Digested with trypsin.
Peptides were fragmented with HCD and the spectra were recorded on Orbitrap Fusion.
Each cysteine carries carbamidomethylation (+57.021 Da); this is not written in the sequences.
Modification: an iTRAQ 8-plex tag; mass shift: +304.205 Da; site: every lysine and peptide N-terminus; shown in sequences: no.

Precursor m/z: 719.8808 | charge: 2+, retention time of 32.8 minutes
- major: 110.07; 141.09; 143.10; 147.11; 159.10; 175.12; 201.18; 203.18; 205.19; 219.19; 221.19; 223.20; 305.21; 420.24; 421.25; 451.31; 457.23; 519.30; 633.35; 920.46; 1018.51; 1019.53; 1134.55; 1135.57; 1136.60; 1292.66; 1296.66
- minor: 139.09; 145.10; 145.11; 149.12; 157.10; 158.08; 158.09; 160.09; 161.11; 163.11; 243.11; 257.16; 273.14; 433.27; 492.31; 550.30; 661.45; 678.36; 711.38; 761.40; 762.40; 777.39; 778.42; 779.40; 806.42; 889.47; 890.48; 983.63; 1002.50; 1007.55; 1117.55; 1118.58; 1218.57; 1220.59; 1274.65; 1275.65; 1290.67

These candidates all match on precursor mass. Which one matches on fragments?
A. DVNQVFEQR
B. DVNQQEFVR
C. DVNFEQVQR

DVNQQEFVR (B). The b and y ions that match come to 11 for A, 13 for B and 8 for C.

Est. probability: 0.99
What each peak is: 420.24 b1 | 1019.53 y8 | 175.12 y1 | 421.25 y3 | 920.46 y7 | 1018.51 b6 | 633.35 b3 | 519.30 b2 | 761.40 b4 | 711.38 parent-NH3^2 | 889.47 b5 | 806.42 y6 | 257.16 y2-NH3 | 158.09 y1-NH3 | 1002.50 y8-NH3 | 550.30 y4 | 678.36 y5